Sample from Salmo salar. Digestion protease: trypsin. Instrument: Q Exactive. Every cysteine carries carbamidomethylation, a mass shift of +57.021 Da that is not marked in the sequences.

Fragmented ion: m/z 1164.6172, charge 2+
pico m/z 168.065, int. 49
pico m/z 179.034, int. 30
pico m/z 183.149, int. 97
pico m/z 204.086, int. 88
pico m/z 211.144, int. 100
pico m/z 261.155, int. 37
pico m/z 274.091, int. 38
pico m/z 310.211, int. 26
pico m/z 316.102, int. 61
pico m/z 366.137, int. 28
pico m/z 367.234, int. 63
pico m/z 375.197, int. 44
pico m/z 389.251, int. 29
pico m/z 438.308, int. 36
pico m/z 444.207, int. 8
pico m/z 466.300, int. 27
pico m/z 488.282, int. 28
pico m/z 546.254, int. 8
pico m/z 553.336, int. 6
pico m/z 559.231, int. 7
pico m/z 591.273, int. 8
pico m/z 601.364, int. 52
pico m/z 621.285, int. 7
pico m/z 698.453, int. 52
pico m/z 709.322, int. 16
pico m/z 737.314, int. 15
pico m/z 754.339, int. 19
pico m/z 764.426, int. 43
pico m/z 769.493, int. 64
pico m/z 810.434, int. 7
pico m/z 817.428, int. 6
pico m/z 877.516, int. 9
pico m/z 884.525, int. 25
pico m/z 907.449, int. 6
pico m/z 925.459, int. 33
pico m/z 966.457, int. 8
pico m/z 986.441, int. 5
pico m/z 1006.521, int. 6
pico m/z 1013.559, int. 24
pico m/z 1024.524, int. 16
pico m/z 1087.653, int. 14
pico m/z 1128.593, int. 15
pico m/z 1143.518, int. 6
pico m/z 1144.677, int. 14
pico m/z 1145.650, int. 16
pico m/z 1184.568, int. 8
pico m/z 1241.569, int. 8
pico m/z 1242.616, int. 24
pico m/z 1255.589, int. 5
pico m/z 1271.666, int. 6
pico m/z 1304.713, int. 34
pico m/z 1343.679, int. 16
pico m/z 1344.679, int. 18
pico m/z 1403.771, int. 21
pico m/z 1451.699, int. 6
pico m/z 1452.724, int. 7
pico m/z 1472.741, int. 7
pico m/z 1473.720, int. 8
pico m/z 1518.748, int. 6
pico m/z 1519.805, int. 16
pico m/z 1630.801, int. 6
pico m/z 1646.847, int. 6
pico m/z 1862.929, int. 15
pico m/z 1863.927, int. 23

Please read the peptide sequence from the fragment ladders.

Precursor (2+) at m/z 1164.6172: neutral mass 2327.220 Da.

y series, reading in from the C-terminus, initial value water plus a proton (19.018):
y2 261.155: +242.137 = a gap (could be E + L/I, or K + N, in either order)
y3 375.197: +114.042 = N
y4 488.282: +113.085 = L/I
y5 601.364: +113.082 = L/I
y6 764.426: +163.062 = Y
y7 877.516: +113.090 = L/I
y9 1087.653: +210.137 = a gap (could be L/I + P, in either order)
y10 1144.677: +57.024 = G
y11 1304.713: +160.036 = C(+57.02)
y12 1403.771: +99.058 = V
y14 1646.847: +243.076 = a gap (could be D + Q, or E + N, in either order)
y16 1862.929: +216.082 = a gap (could be D + T, or E + S, in either order)
From the last y ion to the whole peptide (MH+): 465.30 = a gap that this step does not resolve

For the b series, read from the N-terminus and start from a proton (1.007):
b2 211.144: +210.137 = a gap (could be L/I + P, in either order)
b3 310.211: +99.067 = V
b4 367.234: +57.023 = G
b5 466.300: +99.066 = V
b6 553.336: +87.036 = S
b8 810.434: +257.098 = a gap (could be A + W, or C(+57.02) + P, or E + Q, in either order)
b9 925.459: +115.025 = D
b10 1024.524: +99.065 = V
b11 1184.568: +160.044 = C(+57.02)

The complement of y 1646.847 lies 129.05 from b 553.336: E
The complement of y 1646.847 lies 128.05 from b 810.434: Q

Partial sequence: {210.137}VGVSEQDVCG{210.137}LYLLN{242.137}. Any L could be I.

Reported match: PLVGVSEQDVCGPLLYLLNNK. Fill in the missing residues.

210.137: PL, 210.137 by calculation
210.137: PL, 210.137 by calculation
242.137: NK, 242.138 by calculation
The peptide's calculated mass is 2327.220 Da.

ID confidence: confident
Assigned peaks: 183.149 a2, 211.144 b2, 261.155 y2, 310.211 b3, 367.234 b4, 375.197 y3, 438.308 a5, 444.207 int VSEQ, 466.300 b5, 488.282 y4, 553.336 b6, 601.364 y5, 764.426 y6, 810.434 b8, 877.516 y7, 907.449 b9-H2O, 925.459 b9, 1006.521 b10-H2O, 1024.524 b10, 1087.653 y9, 1144.677 y10, 1184.568 b11, 1241.569 b12, 1304.713 y11, 1403.771 y12, 1451.699 b14, 1646.847 y14, 1862.929 y16, 1863.927 y16 iso1